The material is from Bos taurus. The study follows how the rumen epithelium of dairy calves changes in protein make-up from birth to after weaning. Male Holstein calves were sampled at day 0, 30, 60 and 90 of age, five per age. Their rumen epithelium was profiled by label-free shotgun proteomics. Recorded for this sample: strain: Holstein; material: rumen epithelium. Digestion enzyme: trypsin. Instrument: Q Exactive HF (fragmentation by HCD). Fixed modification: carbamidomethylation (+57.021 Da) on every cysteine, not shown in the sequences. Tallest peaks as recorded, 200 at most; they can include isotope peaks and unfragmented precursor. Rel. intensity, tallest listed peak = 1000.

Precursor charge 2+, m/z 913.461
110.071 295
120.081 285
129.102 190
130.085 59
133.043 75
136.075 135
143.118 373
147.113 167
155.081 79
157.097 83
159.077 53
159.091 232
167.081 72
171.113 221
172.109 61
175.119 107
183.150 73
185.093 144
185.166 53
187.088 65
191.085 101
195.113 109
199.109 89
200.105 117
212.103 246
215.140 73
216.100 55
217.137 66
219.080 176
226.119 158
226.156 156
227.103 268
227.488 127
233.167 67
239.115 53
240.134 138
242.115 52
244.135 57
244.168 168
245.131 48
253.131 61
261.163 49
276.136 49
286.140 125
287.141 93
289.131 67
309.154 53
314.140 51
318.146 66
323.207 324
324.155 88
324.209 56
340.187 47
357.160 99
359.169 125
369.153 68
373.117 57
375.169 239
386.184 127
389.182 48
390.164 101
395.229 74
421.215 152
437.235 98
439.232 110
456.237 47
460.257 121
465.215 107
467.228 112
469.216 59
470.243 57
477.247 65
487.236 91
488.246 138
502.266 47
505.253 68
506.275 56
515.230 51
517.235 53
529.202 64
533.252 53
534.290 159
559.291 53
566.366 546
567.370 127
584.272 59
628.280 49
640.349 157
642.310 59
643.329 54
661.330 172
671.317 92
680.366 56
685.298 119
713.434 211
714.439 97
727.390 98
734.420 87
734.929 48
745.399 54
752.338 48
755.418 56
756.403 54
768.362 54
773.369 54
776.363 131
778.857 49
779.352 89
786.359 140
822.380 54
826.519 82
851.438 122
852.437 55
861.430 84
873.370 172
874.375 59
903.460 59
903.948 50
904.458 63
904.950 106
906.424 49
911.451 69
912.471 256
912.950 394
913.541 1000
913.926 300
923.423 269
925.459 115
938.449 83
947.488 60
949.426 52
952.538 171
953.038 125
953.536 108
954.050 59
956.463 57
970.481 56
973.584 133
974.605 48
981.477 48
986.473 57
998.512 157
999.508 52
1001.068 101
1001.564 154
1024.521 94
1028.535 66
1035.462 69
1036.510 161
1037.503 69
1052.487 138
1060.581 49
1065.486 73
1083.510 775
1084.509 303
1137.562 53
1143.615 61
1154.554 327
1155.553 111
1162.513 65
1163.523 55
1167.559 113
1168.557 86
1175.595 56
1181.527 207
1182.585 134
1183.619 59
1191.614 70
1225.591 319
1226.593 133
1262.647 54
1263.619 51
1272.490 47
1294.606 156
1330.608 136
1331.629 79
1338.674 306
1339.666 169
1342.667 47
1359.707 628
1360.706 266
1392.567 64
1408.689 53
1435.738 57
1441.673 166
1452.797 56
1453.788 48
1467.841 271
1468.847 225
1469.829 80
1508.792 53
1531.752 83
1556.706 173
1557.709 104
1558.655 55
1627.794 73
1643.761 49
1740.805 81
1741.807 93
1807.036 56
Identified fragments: 1083.51 (y10); 1154.55 (y11); 1225.59 (y12); 1338.67 (y13); 1084.51 (y10 isotope); 375.17 (b4); 129.10 (y1-H2O); 219.08 (b2); 873.37 (y8); 661.33 (y13-NH3(2+)); 147.11 (y1); 240.13 (int(AAP)); 488.25 (b5); 136.08 (immonium Y); 1226.59 (y12 isotope); 460.26 (a5); 685.30 (y6); 1155.55 (y11 isotope); 465.22 (y4); 904.95 (precursor-NH3(2+)); 191.09 (a2); 357.16 (b4-H2O); 861.43 (y17-NH3(2+)); 133.04 (immonium C(cam)); 318.15 (b3); 904.46 (precursor-H2O(2+)); 130.09 (y1-NH3); 874.38 (y8 isotope); 470.24 (b5-H2O); 986.47 (y9); 1508.79 (y15); 533.25 (y10-H2O(2+)); 628.28 (y5)
Best match: SMVGIIAAPLSTGYCASK
Probability correct: 99%
Runners-up: none in contention
Modifications: only the fixed ones
Molecular formula: C79H132N20O25S2
Calculated monoisotopic mass: 1824.9114 Da
Bond coverage: 13 of 17
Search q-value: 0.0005
Protein: Dehydrogenase/reductase 7 (DHRS7, A0AAA9SJP4)
Species: Bos taurus
Measured neutral mass: 1824.907 Da
Termini: one end was not made by the enzyme